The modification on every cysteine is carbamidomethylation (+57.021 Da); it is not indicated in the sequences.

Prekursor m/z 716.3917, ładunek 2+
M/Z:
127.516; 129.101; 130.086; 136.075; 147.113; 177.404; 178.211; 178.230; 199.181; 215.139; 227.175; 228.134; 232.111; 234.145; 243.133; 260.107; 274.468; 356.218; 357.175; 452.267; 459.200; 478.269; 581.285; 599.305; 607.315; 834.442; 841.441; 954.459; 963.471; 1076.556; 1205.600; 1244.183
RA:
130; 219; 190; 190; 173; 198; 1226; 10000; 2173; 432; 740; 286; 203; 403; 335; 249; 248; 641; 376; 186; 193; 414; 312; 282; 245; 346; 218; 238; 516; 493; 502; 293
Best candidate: LIELENLELMSK
Estimated confidence: firm
Alternative assignments: -
PTMs: none
Formula: C63H110N14O21S
Monoisotopic mass: 1430.7691 Da
Matched intensity: 33%
Bonds covered: 8 of 11
Peak labels:
m/z 129.101: y1-18
m/z 130.086: y1-17
m/z 147.113: y1
m/z 199.181: a2
m/z 227.175: b2
m/z 234.145: y2
m/z 356.218: b3
m/z 357.175: internal LEN
m/z 478.269: y4
m/z 607.315: y5
m/z 834.442: y7
m/z 963.471: y8
m/z 1076.556: y9
m/z 1205.600: y10

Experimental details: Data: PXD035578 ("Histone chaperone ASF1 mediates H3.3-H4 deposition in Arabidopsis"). The sample originates from Arabidopsis thaliana. Conditions of this sample: strain: Col-0; method: IP-MS, 140 min gradient, Orbitrap. Proteolysis was carried out with trypsin. Precursors were fragmented using HCD.